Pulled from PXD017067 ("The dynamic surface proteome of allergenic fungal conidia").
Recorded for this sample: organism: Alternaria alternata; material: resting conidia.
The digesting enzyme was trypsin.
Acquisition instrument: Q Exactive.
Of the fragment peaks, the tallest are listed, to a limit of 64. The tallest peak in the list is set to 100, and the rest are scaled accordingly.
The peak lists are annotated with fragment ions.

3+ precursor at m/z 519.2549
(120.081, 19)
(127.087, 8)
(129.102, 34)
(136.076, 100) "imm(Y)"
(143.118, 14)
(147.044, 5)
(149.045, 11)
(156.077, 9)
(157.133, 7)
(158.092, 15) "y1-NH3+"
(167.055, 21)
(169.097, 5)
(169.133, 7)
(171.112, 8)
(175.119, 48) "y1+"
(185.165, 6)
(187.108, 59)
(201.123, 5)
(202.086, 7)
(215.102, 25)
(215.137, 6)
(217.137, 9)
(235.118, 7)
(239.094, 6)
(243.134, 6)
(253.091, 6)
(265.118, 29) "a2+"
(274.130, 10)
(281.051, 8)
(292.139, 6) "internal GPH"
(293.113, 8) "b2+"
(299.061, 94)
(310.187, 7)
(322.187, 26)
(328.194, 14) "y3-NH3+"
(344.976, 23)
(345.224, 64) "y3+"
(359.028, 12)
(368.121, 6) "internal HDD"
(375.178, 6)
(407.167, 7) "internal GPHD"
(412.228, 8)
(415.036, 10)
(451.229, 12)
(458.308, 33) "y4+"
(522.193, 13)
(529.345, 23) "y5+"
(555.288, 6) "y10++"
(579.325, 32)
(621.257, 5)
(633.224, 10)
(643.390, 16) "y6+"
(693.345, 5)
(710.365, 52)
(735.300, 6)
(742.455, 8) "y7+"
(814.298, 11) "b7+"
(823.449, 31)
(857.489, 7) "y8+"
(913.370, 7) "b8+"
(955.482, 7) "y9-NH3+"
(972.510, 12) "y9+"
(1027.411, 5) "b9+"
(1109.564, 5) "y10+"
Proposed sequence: YEGPHDDVNAIGIR [99%]
PTMs: none | Share of listed intensity explained: 40% | Backbone bonds with an ion: 10 of 13 | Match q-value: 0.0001 | From protein: Elongation factor 2 (AA0117_g10212, A0A177DKK1) | Specificity: one end was not made by the enzyme | Order not shown by the fragments: Y1-E2, G3-P4, G12-I13